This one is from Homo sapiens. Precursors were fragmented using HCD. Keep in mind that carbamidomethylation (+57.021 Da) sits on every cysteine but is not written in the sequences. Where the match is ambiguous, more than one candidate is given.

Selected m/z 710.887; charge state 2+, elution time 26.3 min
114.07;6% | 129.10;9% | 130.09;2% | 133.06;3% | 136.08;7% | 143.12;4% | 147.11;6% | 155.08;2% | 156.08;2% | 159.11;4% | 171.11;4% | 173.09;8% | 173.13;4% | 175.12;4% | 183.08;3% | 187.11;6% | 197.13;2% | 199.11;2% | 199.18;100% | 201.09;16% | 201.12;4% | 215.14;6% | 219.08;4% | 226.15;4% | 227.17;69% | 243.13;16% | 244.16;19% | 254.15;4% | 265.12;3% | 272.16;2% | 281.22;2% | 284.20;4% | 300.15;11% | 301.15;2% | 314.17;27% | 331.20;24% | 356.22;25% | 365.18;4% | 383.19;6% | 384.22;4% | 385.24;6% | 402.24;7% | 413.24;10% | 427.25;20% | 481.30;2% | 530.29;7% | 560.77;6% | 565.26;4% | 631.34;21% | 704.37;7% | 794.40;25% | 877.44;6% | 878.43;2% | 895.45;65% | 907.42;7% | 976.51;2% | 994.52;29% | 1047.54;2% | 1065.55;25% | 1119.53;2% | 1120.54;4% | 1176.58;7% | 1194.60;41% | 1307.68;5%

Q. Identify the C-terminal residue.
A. Lysine [K].

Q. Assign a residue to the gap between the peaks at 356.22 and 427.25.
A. With a residue mass of 71.04, alanine (A) matches the gap of 71.03.

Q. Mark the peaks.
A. 147.11 is y1; 244.16 is y2; 331.20 is y3; 402.24 is y4; 530.29 is y5; 631.34 is y6; 794.40 is y7; 895.45 is y8; 994.52 is y9; 1065.55 is y10; 1194.60 is y11; 1307.68 is y12; 227.17 is b2; 356.22 is b3; 427.25 is b4; 129.10 is y1-H2O; 130.09 is y1-NH3; 226.15 is y2-H2O; 314.17 is y3-NH3; 384.22 is y4-H2O; 877.44 is y8-H2O; 878.43 is y8-NH3; 976.51 is y9-H2O; 1047.54 is y10-H2O; 1176.58 is y11-H2O; 199.18 is a2; 143.12 is internal AV-CO; 171.11 is internal AV; 173.09 is internal EA-CO; 173.13 is internal VT-CO; 183.08 is internal EA-H2O; 201.09 is internal EA; 201.12 is internal VT; 215.14 is internal LE-CO; 243.13 is internal LE; 254.15 is internal AVT-H2O; 265.12 is internal TY; 272.16 is internal AVT; 300.15 is internal EAV; 301.15 is internal TQA; 413.24 is internal LEAV; 136.08 is imm. Y

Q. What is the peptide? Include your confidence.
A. ILEAVTYTQASPK, confident, 99%

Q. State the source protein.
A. Collagen alpha-1(XV) chain (COL15A1, P39059), residues 258 to 270.